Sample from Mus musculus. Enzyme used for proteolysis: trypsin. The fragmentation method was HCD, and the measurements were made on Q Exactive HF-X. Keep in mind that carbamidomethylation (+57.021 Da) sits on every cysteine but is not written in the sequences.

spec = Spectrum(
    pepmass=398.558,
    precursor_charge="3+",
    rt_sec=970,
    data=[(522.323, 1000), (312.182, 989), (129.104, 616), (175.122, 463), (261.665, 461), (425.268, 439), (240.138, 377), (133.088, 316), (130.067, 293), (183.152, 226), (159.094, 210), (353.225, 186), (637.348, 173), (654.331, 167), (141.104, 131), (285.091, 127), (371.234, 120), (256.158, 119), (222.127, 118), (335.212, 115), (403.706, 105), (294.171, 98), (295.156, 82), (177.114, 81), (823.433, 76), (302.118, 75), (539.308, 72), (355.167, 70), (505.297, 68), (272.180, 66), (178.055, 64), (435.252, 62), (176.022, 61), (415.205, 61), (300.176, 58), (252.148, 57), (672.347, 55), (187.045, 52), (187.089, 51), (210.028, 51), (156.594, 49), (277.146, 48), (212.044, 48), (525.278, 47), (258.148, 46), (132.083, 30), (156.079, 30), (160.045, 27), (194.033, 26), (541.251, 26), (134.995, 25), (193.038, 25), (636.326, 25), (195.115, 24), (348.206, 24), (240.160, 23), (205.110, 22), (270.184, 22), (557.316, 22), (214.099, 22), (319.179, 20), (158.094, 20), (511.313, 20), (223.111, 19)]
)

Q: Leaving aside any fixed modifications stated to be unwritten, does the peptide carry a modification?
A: No modifications to list.

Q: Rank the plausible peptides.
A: EKIWDPIHR
Assignment confidence: fairly confident, 90%

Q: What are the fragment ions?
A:
| m/z | ion |
|---|---|
| 156.594 | y2^2+ |
| 158.094 | y1-17 |
| 159.094 | immonium W |
| 175.122 | y1 |
| 177.114 | b3-18^2+ |
| 240.138 | b2-18 |
| 258.148 | b2 |
| 261.665 | y4^2+ |
| 272.180 | int IW-28 |
| 294.171 | y2-18 |
| 295.156 | y2-17 |
| 300.176 | int IW |
| 302.118 | int WD |
| 312.182 | y2 |
| 319.179 | y5^2+ |
| 348.206 | int PIH |
| 353.225 | b3-18 |
| 371.234 | b3 |
| 403.706 | y6-17^2+ |
| 415.205 | int IWD |
| 425.268 | y3 |
| 505.297 | y4-17 |
| 522.323 | y4 |
| 539.308 | b4-18 |
| 557.316 | b4 |
| 637.348 | y5 |
| 654.331 | b5-18 |
| 672.347 | b5 |
| 823.433 | y6 |

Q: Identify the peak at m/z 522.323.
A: m/z 522.323: y4, the last 4 residues (PIHR), charge 1+.